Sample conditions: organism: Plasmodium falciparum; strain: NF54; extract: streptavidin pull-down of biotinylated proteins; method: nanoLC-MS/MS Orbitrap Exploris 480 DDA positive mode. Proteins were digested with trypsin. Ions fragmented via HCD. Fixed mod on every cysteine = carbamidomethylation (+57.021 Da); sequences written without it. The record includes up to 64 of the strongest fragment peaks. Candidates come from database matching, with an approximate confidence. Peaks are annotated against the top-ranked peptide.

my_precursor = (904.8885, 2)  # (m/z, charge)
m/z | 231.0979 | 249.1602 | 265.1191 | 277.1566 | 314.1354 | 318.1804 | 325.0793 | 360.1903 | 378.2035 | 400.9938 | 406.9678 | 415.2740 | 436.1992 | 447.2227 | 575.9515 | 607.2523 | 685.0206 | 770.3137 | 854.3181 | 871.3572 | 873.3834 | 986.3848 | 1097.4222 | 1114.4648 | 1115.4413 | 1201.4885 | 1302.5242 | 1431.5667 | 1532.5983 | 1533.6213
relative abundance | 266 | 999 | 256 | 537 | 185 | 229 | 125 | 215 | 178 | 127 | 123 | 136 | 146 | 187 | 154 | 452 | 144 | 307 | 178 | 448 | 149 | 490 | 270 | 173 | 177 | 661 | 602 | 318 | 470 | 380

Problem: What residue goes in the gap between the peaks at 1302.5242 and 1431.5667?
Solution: The gap comes to 129.0425. The residue that fits is glutamate (E), residue mass 129.0426.

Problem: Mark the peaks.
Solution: 318.18: y3, 447.22: y4, 607.25: y5, 770.31: y6, 871.36: y7, 986.38: y8, 1114.46: y9, 1201.49: y10, 1302.52: y11, 1431.57: y12, 1532.60: y13, 277.16: b2, 378.20: b3, 854.32: y7-NH3, 1097.42: y9-NH3, 360.19: b3-H2O, 249.16: a2, 231.10: internal TE, 265.12: internal YT

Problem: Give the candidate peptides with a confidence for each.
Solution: IYTETSQDTYCEGNK
Confidence: 99%
Runners-up: none close

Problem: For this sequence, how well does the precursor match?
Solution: The error is +3.0 ppm, given a calculated m/z of 904.8858.

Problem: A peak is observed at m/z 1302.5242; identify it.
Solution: The peak at m/z 1302.5242 is the ion y11, which here means the last 11 residues (TSQDTYCEGNK), charge 1+.

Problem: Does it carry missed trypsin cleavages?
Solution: There are none.

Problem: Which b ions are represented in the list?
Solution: b2 and b3.